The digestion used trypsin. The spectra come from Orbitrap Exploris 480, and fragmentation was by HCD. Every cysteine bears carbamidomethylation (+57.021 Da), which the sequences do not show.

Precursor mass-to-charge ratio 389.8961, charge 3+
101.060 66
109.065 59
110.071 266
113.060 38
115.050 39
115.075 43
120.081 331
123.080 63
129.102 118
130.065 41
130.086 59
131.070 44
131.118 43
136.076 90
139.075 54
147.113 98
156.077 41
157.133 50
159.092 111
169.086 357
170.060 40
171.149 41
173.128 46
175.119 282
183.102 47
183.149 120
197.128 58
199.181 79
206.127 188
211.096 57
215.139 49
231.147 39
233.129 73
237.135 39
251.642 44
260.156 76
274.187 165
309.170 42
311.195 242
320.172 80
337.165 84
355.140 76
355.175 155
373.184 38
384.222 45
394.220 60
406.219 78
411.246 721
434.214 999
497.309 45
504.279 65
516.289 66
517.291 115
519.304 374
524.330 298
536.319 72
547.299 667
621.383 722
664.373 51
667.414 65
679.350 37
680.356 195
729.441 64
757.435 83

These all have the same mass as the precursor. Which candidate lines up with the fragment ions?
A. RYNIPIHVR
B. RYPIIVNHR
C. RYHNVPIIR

A (RYNIPIHVR). How many b and y ions match? 11 for A, 2 for B and 2 for C.

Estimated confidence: very strong
Labelled peaks:
- 175.119: y1 +R
- 274.187: y2 +V
- 411.246: y3 +H
- 206.127: y3^2
- 524.330: y4 +I
- 621.383: y5 +P
- 311.195: y5^2
- 320.172: b2 +RY
- 434.214: b3 +N
- 547.299: b4 +I
- 757.435: b6 +PI
- 394.220: y3-17
- 406.219: a3
- 519.304: a4
- 729.441: a6
- 384.222: p-17^3
- 237.135: int(HV)
- 110.071: imm(H)
- 136.076: imm(Y)